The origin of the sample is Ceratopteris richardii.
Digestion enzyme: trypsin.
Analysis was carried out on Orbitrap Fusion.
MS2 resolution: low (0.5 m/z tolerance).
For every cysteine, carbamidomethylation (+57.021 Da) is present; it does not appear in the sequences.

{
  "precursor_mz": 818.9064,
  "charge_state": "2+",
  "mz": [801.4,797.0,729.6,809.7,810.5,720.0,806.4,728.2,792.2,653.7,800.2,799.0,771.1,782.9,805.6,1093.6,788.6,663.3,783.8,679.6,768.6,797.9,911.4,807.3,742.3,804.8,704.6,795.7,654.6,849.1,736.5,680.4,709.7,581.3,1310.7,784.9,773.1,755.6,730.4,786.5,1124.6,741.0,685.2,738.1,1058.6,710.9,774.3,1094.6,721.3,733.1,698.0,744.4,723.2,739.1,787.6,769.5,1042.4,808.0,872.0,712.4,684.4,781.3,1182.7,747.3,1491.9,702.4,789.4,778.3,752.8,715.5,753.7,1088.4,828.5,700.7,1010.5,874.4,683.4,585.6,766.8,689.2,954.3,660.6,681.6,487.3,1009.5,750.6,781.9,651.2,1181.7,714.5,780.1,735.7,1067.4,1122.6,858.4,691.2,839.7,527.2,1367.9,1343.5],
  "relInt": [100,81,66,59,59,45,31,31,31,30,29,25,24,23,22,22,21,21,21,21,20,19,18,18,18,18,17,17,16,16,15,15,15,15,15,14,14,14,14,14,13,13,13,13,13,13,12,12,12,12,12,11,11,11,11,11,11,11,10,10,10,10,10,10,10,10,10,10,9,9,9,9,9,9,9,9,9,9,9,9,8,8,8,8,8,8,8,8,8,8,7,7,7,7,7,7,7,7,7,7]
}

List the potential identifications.
TPAGEDEKEVSSLFK
Conf.: 0.99
Not ruled out: none

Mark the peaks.
y5 (581.3), y10 (1181.7), y11 +E (1310.7), y12 +G (1367.9), y12(2+) (684.4), y13(2+) +A (720.0), b8 (828.5), b13 (1343.5)

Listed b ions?
b8 and b13.